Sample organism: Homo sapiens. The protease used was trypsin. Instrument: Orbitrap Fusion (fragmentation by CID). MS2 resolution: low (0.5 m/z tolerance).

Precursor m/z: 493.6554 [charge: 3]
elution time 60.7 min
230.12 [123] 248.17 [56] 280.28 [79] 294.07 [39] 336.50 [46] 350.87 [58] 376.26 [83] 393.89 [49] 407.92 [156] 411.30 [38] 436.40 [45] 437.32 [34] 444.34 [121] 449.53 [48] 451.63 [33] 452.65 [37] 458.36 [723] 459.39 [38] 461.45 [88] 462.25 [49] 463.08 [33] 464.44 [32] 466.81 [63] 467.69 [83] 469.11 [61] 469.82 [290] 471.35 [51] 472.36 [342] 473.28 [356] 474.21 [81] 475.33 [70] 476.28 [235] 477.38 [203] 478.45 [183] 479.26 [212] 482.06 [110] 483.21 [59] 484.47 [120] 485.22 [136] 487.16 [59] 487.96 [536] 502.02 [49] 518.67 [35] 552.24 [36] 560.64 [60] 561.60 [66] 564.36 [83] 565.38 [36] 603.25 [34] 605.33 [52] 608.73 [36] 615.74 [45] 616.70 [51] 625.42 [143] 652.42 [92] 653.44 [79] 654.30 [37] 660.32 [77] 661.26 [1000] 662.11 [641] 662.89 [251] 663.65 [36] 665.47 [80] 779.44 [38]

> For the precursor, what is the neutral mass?
That works out to 1477.944 Da: (m/z − 1.00728) × 3.

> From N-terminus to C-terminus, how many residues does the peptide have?
The peptide is 7 residues long.

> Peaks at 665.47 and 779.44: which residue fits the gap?
Gap: 113.97 | Match: asparagine (N) | Residue mass: 114.04

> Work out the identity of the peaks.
{"376.26": "y1", "407.92": "b3²⁺", "458.36": "b4²⁺", "487.96": "prec-H2O³⁺", "564.36": "y3", "565.38": "y3 isotope", "665.47": "y4", "779.44": "y5"}

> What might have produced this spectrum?
[+229.1629]-K[+229.1629]LNTSTK[+229.1629] (0.99)

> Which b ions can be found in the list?
b3 and b4.

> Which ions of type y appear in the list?
y1, y3, y4 and y5.

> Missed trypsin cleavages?
Yes: after K1 (1 in all).

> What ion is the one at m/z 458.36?
m/z 458.36 is labelled b4²⁺, which refers to the first 4 residues (KLNT), charge 2+.